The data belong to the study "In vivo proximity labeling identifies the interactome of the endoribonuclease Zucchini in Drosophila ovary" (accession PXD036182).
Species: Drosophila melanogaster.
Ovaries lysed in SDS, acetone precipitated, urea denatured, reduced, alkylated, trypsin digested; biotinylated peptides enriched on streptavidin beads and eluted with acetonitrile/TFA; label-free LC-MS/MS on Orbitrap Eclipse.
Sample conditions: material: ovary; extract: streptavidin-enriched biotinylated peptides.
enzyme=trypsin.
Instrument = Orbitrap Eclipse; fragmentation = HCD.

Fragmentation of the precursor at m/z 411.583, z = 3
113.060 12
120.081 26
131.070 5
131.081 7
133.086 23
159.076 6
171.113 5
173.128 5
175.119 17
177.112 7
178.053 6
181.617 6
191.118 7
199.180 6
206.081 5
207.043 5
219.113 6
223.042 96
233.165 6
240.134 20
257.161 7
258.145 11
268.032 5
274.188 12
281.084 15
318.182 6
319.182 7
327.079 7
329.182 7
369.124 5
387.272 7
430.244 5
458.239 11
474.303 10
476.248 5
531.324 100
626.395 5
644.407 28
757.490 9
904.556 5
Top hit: GTVAFIIGSLVR
ID confidence: 99%
Modifications: none; Chemical formula: C57H97N15O15; Intensity explained: 58%; Cleavages seen: 10 of 11; Order not fixed by the main ion series: G1-T2
Marked peaks:
113.060 12 ?
120.081 26 imm(F)
131.070 5 ?
131.081 7 a2
133.086 23 ?
159.076 6 b2
171.113 5 int(VA)
173.128 5 ?
175.119 17 y1
177.112 7 ?
178.053 6 ?
181.617 6 ?
191.118 7 int(AF-CO)
199.180 6 ?
206.081 5 ?
207.043 5 ?
219.113 6 int(AF)
223.042 96 ?
233.165 6 ?
240.134 20 b3-H2O
257.161 7 y2-NH3
258.145 11 b3
268.032 5 ?
274.188 12 y2
281.084 15 ?
318.182 6 int(VAF)
319.182 7 ?
327.079 7 ?
329.182 7 b4
369.124 5 ?
387.272 7 y3
430.244 5 ?
458.239 11 b5-H2O
474.303 10 y4
476.248 5 b5
531.324 100 y5
626.395 5 y6-H2O
644.407 28 y6
757.490 9 y7
904.556 5 y8